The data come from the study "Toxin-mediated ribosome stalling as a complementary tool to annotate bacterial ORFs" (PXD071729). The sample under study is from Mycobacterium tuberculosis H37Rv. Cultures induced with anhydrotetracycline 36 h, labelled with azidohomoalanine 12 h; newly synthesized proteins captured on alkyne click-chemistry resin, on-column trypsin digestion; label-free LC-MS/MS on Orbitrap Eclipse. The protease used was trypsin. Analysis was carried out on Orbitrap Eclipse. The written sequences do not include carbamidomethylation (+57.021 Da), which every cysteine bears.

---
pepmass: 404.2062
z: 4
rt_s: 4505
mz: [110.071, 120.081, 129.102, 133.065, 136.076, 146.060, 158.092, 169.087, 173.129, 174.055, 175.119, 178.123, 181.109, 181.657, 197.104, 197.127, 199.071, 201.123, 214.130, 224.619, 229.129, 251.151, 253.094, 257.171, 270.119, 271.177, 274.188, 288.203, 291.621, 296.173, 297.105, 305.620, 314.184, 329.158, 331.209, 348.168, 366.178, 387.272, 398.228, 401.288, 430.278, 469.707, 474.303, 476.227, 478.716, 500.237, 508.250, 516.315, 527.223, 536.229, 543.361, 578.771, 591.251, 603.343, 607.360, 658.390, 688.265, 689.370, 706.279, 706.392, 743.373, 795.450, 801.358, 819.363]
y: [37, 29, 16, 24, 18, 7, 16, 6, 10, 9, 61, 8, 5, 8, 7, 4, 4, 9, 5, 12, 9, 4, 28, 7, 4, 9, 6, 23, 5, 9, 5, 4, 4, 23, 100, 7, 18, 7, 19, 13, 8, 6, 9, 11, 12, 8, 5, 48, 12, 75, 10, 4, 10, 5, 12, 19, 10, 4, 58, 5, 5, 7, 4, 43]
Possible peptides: {"GRDFDDIHDLVGVR": "very high, 99%"}
Formula: C69H108N22O23
Precursor mass error: -0.0 ppm
Bond coverage: 12 of 13
Species: Mycobacterium tuberculosis
Observed mass: 1612.796 Da
Order not fixed by the main ion series: G1-R2
Matched peaks:
110.07	imm(H)
120.08	imm(F)
158.09	y1-NH3
175.12	y1
197.10	b2-NH3
214.13	b2
251.15	int. IH
253.09	int. HD
274.19	y2
314.18	y3-NH3
329.16	b3
331.21	y3
366.18	int. DIH
398.23	y7²⁺
430.28	y4
469.71	b8-H2O²⁺
476.23	b4
478.72	b8²⁺
527.22	b9-H2O²⁺
536.23	b9²⁺
543.36	y5
591.25	b5
658.39	y6
688.27	b6-H2O
706.28	b6
795.45	y7
801.36	b7-H2O
819.36	b7